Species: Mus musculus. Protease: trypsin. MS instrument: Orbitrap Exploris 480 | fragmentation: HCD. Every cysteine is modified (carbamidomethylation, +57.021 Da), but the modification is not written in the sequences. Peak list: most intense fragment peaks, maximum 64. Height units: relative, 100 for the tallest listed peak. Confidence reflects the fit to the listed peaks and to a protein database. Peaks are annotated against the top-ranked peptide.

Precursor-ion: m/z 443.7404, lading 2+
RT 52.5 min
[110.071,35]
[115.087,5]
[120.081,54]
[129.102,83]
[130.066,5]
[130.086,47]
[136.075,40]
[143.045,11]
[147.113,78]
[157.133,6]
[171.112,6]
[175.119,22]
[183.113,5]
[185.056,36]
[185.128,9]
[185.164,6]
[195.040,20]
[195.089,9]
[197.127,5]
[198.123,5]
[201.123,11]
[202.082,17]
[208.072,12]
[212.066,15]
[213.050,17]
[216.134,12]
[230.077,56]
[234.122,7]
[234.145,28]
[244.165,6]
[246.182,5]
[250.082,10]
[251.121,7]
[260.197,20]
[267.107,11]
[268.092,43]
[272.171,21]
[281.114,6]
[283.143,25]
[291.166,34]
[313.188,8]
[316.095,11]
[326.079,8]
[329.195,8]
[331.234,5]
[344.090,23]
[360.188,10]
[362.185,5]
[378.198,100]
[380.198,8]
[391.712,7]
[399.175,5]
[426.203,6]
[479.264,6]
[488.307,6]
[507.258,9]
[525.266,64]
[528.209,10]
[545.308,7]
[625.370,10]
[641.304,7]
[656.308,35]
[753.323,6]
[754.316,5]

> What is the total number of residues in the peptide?
Its length is 7 residues.

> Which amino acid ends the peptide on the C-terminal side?
K = lysine.

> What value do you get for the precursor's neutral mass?
From (m/z − 1.00728) × 2 we get 885.466 Da.

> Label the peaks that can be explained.
147.11 y1 +K, 246.18 y2 +V, 488.31 y4 +EL, 625.37 y5 +H, 313.19 y5²⁺, 399.18 b3 +NFH, 641.30 b5 +EL, 129.10 y1-H2O, 130.09 y1-NH3, 234.12 a2, 479.26 internal HELV, 110.07 imm(H), 120.08 imm(F)

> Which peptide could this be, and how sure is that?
{"NFHELVK": "strong, 95%"}
Probably mixed in: DNMFSGSK, charge 2, m/z 443.19; its peaks: 230.08 b2, 234.15 y2, 291.17 y3, 378.20 y4, 525.27 y5, 656.31 y6